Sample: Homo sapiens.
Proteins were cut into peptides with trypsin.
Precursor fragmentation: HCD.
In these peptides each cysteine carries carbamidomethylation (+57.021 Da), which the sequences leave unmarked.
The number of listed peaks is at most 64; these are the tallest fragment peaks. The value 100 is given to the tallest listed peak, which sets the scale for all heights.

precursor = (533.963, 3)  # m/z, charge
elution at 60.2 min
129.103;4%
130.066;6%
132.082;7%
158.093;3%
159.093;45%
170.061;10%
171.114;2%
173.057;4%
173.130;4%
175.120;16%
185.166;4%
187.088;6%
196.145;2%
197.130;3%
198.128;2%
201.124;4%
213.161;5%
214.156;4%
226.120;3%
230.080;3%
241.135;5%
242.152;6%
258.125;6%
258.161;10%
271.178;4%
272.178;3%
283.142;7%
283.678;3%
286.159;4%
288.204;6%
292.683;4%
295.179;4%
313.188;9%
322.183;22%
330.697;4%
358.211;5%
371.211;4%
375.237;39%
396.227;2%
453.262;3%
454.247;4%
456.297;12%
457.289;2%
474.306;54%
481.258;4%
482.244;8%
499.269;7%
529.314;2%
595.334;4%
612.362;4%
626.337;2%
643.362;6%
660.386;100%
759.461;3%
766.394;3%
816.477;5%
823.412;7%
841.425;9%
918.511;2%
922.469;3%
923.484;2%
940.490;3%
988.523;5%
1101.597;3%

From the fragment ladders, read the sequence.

The precursor is at m/z 533.963, its charge is 3+, and its neutral mass is 1598.867 Da.

y ions read from the C-terminal end; the starting point is water plus a proton (19.018):
y1 175.120: +156.102 = R
y2 288.204: +113.084 = L/I
y3 375.237: +87.033 = S
y4 474.306: +99.069 = V
y5 660.386: +186.080 = W
y6 759.461: +99.075 = V
y7 816.477: +57.016 = G
y9 988.523: +172.046 = maybe D + G; order not shown
Whole peptide (MH+) minus the last y ion: 611.35 = a gap, left open

b series (read from the N-terminus; start 1.007, a proton):
b2 242.152: +241.145 = maybe L/I + Q; order not shown
b3 313.188: +71.036 = A
b4 499.269: +186.081 = W
b? 841.425: +342.156 = a gap, left open
b? 940.490: +99.065 = V

Across the two ladders, b 499.269 to the complement of y 988.523: 113.09 = L/I

Reading, N- to C-terminus: (241.145 Da)AWL(172.046 Da)GVWVSLR (unresolved stretches are given as masses). Read L as L or I.

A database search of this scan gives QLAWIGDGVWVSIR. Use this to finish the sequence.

241.145: QL, 241.143 by calculation
172.046: GD, 172.048 by calculation
Peptide mass: 1598.857 Da (calculated).

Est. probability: 99%
Fragment assignments:
m/z 158.093: y(1)-NH3
m/z 159.093: immonium W
m/z 171.114: int(IG)
m/z 173.057: int(GD)
m/z 173.130: int(SI-CO)
m/z 175.120: y(1)
m/z 201.124: int(SI)
m/z 214.156: a(2)
m/z 230.080: int(GDG)
m/z 242.152: b(2)
m/z 258.125: int(AW)
m/z 258.161: int(VW-CO)
m/z 271.178: y(2)-NH3
m/z 286.159: int(VW)
m/z 288.204: y(2)
m/z 295.179: b(3)-H2O
m/z 313.188: b(3)
m/z 322.183: y(5)-NH3++
m/z 330.697: y(5)++
m/z 358.211: y(3)-NH3
m/z 371.211: int(LAW)
m/z 375.237: y(3)
m/z 456.297: y(4)-H2O
m/z 474.306: y(4)
m/z 481.258: b(4)-H2O
m/z 482.244: b(4)-NH3
m/z 499.269: b(4)
m/z 643.362: y(5)-NH3
m/z 660.386: y(5)
m/z 759.461: y(6)
m/z 766.394: b(7)-H2O
m/z 816.477: y(7)
m/z 823.412: b(8)-H2O
m/z 841.425: b(8)
m/z 940.490: b(9)
m/z 988.523: y(9)